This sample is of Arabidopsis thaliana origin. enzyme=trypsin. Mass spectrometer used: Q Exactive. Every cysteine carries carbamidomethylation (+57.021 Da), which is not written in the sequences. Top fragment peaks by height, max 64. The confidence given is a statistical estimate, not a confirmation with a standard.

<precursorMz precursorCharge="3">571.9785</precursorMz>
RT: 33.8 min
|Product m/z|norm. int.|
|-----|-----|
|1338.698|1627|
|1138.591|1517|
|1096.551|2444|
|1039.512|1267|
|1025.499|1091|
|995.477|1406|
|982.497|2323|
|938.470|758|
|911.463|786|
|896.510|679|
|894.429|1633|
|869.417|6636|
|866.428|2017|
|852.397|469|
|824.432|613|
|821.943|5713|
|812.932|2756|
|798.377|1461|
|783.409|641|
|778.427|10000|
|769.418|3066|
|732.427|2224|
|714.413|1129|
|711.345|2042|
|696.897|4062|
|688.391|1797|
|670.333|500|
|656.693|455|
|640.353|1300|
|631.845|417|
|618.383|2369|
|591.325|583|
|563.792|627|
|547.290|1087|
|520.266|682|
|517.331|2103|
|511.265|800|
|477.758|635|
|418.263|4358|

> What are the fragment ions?
y4 418.263 | y5 517.331 | y6 618.383 | y7 732.427 | y11^2+ 640.353 | y12^2+ 696.897 | y13^2+ 778.427 | y14^2+ 821.943 | b5 591.325 | b7 869.417 | b8 982.497 | b9 1096.551 | y7-H2O 714.413 | y11-NH3^2+ 631.845 | y12-NH3^2+ 688.391 | y13-H2O^2+ 769.418 | y14-H2O^2+ 812.932 | b7-NH3 852.397

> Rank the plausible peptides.
  ASYLRYDLNTVISAK - confident

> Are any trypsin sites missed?
Yes, 1: after R5.

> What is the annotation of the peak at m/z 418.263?
Peak at m/z 418.263, assigned y4: the last 4 residues (ISAK), charge 1+.

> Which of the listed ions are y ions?
y4, y5, y6, y7, y11, y12, y13 and y14.